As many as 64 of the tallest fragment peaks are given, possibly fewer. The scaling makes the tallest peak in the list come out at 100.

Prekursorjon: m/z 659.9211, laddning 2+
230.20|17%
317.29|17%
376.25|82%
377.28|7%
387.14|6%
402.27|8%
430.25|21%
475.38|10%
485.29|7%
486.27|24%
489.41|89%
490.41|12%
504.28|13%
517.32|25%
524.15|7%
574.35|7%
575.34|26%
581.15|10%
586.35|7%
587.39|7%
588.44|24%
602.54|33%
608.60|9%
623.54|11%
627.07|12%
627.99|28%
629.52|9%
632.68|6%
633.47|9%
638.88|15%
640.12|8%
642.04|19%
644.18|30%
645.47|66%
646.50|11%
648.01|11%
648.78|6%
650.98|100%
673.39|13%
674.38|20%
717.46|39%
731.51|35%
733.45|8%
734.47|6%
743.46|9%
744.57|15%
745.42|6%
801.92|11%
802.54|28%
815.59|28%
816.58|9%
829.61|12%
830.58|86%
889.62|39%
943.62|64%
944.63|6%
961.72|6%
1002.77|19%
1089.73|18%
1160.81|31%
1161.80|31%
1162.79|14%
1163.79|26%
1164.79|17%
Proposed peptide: (tmt)-SLSAELLK(tmt)
Certainty: confident
PTMs: a TMT 6/10/11-plex tag on the N-terminus and a TMT 6/10/11-plex tag on K8; Error: +0.2 ppm; Bonds covered: 7 of 7; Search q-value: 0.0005
Identified fragments:
376.25,y1
602.54,y3
731.51,y4
802.54,y5
889.62,y6
1002.77,y7
317.29,b1
430.25,b2
517.32,b3
588.44,b4
717.46,b5
830.58,b6
943.62,b7
489.41,y2 or a3
650.98,parent-H2O^2
377.28,y1 13C
944.63,b7 13C

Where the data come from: Biological source: Homo sapiens. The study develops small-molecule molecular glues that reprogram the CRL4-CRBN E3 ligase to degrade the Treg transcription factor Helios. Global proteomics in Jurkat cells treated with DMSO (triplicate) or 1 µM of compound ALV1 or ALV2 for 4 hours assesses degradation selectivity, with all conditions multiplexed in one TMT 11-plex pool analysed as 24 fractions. Sample conditions: run type: fraction series; strain: Jurkat; material: cells; health: T-cell acute lymphoblastic leukemia cell line; time: 4 hours; tmt channels: vehicle (DMSO) x3, ALV1 1 µM, ALV2 1 µM; fraction: 21. The proteins were cleaved with trypsin. The fragmentation method was CID, and the measurements were made on Orbitrap Fusion Lumos. MS2 resolution: low (0.5 m/z tolerance).